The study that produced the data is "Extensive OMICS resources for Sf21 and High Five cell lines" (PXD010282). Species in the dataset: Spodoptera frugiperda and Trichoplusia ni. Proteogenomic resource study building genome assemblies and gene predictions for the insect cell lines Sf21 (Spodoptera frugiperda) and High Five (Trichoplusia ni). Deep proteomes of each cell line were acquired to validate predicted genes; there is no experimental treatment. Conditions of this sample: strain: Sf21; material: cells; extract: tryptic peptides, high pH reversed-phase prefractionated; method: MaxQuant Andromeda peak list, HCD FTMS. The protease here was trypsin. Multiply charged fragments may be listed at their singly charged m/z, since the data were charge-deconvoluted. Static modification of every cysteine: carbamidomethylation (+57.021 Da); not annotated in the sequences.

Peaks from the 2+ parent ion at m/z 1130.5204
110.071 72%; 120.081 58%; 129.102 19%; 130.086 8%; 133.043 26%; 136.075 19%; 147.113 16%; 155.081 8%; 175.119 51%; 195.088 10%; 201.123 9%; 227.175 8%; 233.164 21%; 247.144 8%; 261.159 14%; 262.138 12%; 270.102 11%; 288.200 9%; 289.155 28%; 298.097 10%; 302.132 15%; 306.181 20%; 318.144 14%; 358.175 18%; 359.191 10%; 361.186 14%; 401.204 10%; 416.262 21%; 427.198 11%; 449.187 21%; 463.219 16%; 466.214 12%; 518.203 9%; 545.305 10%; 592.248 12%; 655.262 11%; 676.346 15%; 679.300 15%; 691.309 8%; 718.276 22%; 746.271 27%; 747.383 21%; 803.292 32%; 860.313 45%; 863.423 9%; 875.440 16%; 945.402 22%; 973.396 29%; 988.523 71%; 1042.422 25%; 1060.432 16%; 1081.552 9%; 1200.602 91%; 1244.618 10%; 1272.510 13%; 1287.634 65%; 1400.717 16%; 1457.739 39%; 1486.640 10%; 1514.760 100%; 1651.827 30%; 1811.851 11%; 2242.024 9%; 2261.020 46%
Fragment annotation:
1514.760,y14+
1200.602,y10+
110.071,imm H
988.523,y8+
1287.634,y11+
120.081,imm F
175.119,y1+
860.313,b7+
1457.739,y13+
803.292,b6+
1651.827,y15+
973.396,b8+
289.155,b2+
746.271,b5+
133.043,imm C(cam)
1042.422,b9-H2O+
718.276,a5+
945.402,a8+
416.262,y3+
449.187,b3+
747.383,y6+
1060.432,b9+
875.440,y7+
1400.717,y12+
676.346,y5+
261.159,a2+
1272.510,b11+
1811.851,y16+
270.102,internal CH-CO
195.088,internal HG
298.097,internal CH
545.305,y4+
288.200,y2+
201.123,internal LS
Candidate sequences:
1. (fo)-IFCCHGGLSPDLQAMEQIR, 85%
Modified residues: formylation on the N-terminus
Mass error: +1.2 ppm
Matched intensity: 72%
Bonds covered: 16 of 18
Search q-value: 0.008
Neutral mass: 2259.026 Da
Stretches of unproven order: I1-F2, P10-D11